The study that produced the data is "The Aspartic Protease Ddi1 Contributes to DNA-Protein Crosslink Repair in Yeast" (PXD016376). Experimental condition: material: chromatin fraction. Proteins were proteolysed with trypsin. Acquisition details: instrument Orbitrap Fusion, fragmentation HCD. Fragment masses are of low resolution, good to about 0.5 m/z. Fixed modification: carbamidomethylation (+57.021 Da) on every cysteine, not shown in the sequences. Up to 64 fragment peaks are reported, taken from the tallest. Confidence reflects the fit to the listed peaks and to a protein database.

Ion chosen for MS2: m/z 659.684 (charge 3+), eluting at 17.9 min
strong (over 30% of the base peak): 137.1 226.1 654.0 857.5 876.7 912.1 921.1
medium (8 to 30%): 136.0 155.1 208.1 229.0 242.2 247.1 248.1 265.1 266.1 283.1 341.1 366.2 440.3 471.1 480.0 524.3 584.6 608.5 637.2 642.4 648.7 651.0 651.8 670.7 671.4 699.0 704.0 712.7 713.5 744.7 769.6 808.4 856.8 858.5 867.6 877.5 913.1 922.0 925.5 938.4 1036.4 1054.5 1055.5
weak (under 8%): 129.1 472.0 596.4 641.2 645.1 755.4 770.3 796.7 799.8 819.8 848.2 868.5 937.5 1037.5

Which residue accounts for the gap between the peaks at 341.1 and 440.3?
Gap: 99.2 | Match: valine (V) | Residue mass: 99.1

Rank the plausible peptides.
K(+8.01)QEQDQIR(+10.01)NEHIVDAK(+8.01) - 99%

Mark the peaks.
* 137.1 = y1-H2O
* 155.1 = y1
* 208.1 = y2-H2O
* 226.1 = y2
* 247.1 = b2-H2O
* 265.1 = b2
* 341.1 = y3
* 366.2 = a3
* 440.3 = y4
* 608.5 = b15+++ or y15-H2O+++
* 637.2 = b5
* 654.0 = p-H2O+++
* 704.0 = b11-H2O++
* 769.6 = b12++
* 856.8 = y14++
* 876.7 = b14++
* 912.1 = b15++
* 921.1 = y15++

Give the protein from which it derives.
Catalase T (CTT1, P06115), residues 452 to 467.